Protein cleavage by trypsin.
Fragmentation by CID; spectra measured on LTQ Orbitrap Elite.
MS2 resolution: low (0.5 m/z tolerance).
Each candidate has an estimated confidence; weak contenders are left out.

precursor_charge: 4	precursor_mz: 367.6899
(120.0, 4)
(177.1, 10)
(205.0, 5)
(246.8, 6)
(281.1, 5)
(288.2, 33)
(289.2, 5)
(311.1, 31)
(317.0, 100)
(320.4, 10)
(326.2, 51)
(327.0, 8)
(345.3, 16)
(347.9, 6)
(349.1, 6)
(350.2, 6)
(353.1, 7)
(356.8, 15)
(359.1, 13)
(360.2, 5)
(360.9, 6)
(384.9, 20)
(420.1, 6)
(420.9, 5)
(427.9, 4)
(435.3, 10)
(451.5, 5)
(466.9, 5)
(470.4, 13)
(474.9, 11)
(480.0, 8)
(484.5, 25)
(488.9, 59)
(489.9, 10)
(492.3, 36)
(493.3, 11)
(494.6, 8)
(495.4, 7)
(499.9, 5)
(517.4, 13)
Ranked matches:
1) C(+57.02)RQ(-17.03)TGRPHGFLR: likely
Neutral mass: 1466.730 Da
Fragment assignments:
mz,ion
120.0,Imm-F
288.2,y2
317.0,b2
326.2,b8(3+)
345.3,b9(3+)
384.9,y10(3+)
435.3,y3
470.4,y8(2+)
488.9,b8(2+)
492.3,y4
493.3,y4+i
517.4,b9(2+)